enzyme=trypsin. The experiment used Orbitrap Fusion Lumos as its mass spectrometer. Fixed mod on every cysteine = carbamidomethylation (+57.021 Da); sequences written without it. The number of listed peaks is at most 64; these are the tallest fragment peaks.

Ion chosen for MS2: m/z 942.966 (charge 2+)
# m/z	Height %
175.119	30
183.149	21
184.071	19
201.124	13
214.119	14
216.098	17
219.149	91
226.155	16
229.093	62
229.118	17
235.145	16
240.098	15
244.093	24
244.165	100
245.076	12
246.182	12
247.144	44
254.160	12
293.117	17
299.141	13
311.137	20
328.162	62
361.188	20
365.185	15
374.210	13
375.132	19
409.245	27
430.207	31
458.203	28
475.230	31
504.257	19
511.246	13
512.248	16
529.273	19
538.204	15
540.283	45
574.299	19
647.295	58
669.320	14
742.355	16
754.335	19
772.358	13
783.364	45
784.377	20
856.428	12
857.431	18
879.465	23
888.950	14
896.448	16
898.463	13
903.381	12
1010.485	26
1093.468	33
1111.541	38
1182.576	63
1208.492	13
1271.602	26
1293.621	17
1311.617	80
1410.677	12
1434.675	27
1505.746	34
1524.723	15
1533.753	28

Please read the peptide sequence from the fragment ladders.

With a charge of 2+, the precursor at m/z 942.966 amounts to 1883.917 Da as a neutral molecule.

Series: y; read from: C-terminus; start: water plus a proton (19.018):
y2 246.182: +227.164 = a gap that fits K + V (order open)
y3 409.245: +163.063 = Y
y4 540.283: +131.038 = M
y5 669.320: +129.037 = E
y6 783.364: +114.044 = N
y7 896.448: +113.084 = L/I
y8 1010.485: +114.037 = N
y9 1111.541: +101.056 = T
y10 1182.576: +71.035 = A
y11 1311.617: +129.041 = E
y12 1410.677: +99.060 = V
y13 1524.723: +114.046 = N
Subtract the last y ion from the whole peptide (MH+): 360.20 = an unresolved gap

b series, N-terminal end first, starting from the mass of a proton (1.007):
b2 247.144: +246.137 = a gap that fits F + V (order open)
b3 361.188: +114.044 = N
b4 475.230: +114.042 = N
b5 574.299: +99.069 = V

These singly charged ions give only part of the sequence: <246.137>NNVEATNLNEMY<227.164>. I and L are not distinguished.

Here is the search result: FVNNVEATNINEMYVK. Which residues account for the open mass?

246.137 = FV (calculated 246.137)
227.164 = VK (calculated 227.163)
Its calculated mass is 1883.909 Da, and the precursor gives 1883.917.

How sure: 0.99
Identified fragments:
219.149  a2
246.182  y2
247.144  b2
328.162  internal VNN
361.188  b3
375.132  internal NEM
409.245  y3
458.203  b4-NH3
475.230  b4
540.283  y4
574.299  b5
669.320  y5
783.364  y6
857.431  b8-H2O
896.448  y7
1010.485  y8
1111.541  y9
1182.576  y10
1293.621  y11-H2O
1311.617  y11
1410.677  y12
1524.723  y13